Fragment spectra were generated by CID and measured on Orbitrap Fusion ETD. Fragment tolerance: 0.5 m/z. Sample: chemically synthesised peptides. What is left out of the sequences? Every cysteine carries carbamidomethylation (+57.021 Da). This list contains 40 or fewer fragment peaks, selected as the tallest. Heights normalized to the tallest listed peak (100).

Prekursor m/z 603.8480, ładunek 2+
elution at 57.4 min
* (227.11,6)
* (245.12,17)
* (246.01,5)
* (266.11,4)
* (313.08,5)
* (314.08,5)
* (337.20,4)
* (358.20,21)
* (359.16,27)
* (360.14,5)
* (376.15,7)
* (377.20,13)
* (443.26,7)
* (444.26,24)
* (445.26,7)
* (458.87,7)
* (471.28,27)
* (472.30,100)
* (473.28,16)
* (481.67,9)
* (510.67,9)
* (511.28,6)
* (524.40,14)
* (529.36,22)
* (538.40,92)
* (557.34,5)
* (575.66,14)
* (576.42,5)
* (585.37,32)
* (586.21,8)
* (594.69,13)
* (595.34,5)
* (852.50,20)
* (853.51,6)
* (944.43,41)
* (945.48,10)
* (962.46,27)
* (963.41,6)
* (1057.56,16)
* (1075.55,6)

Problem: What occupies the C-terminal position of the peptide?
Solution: It is leucine or isoleucine (L/I).

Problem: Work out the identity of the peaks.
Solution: 245.12 y2 +LL; 358.20 y3 +L; 852.50 y7; 510.67 y9^2 +PA; 962.46 b9; 481.67 b9^2; 1075.55 b10 +L; 538.40 b10^2; 227.11 y2-18; 266.11 b3-18; 337.20 b4-18; 944.43 b9-18; 1057.56 b10-18; 594.69 precursor-18^2; 853.51 y7 isotope; 945.48 b9-18 isotope; 963.41 b9 isotope

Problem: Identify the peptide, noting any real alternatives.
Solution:
* EGPAPLHFLLL [almost certain]

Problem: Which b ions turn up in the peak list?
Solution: b9 and b10.

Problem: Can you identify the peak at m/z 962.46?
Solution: m/z 962.46, ion b9, the first 9 residues (EGPAPLHFL), charge 1+.

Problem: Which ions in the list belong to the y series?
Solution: y2, y3, y7 and y9.